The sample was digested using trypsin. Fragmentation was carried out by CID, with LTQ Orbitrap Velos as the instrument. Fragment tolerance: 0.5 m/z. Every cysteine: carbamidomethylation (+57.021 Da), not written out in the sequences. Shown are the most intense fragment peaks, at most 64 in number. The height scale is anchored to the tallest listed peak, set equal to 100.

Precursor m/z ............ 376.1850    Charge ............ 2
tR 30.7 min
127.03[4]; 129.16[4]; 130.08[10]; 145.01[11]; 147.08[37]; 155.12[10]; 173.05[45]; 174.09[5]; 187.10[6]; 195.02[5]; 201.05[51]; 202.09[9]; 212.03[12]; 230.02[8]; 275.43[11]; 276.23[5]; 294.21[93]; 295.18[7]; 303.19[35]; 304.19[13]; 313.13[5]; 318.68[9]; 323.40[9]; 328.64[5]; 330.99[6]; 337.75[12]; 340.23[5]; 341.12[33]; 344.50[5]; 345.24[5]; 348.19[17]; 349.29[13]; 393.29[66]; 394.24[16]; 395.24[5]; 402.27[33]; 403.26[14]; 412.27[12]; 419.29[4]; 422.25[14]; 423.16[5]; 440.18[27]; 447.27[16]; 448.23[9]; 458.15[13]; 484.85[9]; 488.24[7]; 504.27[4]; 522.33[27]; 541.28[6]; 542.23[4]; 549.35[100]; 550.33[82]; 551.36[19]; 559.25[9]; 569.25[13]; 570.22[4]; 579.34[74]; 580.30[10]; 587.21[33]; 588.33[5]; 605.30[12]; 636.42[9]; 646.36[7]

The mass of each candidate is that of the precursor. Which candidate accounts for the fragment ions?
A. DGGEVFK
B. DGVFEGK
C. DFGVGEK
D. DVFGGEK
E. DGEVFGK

A - DGGEVFK.

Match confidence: 99%
Annotation: y2 (294.21); y5 (579.34); y3 (393.29); b2 (173.05); y1 (147.08); b4-H2O (341.12); y4 (522.33); b5-H2O (440.18); y3 13C (394.24); b5 (458.15); b6 (605.30); b3-H2O (212.03); a2 (145.01); y1-NH3 (130.08); b2-H2O (155.12); y5 13C (580.30); y6 (636.42); y6(2+) (318.68); b3 (230.02); y1-H2O (129.16); y4-H2O (504.27)